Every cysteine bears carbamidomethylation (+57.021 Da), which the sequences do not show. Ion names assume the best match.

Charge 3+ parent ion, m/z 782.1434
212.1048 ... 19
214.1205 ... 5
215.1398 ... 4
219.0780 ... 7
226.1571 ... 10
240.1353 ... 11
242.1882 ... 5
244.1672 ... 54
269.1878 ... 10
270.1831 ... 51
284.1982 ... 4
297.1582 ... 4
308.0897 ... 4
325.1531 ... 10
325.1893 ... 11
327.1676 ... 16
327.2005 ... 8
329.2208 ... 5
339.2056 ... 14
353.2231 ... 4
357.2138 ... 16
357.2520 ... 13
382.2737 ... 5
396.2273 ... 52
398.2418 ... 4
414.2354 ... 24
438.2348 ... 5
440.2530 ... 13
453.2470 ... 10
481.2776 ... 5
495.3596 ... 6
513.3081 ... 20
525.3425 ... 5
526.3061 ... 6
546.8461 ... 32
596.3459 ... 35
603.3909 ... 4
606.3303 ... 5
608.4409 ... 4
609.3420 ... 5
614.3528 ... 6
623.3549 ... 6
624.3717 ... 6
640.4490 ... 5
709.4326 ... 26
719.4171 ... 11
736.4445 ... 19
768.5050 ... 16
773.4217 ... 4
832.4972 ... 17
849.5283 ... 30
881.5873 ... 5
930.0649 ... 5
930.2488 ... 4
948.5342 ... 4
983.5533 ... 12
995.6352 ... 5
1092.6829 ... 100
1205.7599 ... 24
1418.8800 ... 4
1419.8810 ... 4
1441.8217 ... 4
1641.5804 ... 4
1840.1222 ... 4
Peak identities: y2 244.17, y3 357.25, y6 640.45, y7 768.51, y8 881.59, y9 995.64, y10 1092.68, y10++ 546.85, y11 1205.76, y11++ 603.39, y14 1418.88, b2 270.18, b3 357.21, b4 414.24, b5 513.31, b6 614.35, b10 983.55, y2-H2O 226.16, b3-H2O 339.21, b4-H2O 396.23, b6-H2O 596.35, b7-H2O 709.43, a2 242.19, a3 329.22, internal PN 212.10, internal GGV 214.12, internal TI 215.14, internal AVL 284.20, internal LPN 325.19, internal PNIQ 453.25, internal PNIQAV 623.35, y14 M+1 1419.88
Best hit: (+43.01)-LLSGVTIAQGGVLPNIQAVLLPK
Estimated confidence: good, 90%
Mods: carbamylation on the N-terminus
Formula: C107H186N28O30
Theoretical neutral mass: 2343.3890 Da
Error: +8.3 ppm
Matched intensity: 71%
Residues whose order the peaks leave open: L1-L2, I7-Q9, G11-V12, A18-L20, P22-K23

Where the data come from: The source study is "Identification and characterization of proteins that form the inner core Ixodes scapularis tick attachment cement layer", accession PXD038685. The study covers Ixodes scapularis and Oryctolagus cuniculus. Protein cleavage by trypsin. The data come from Q Exactive HF.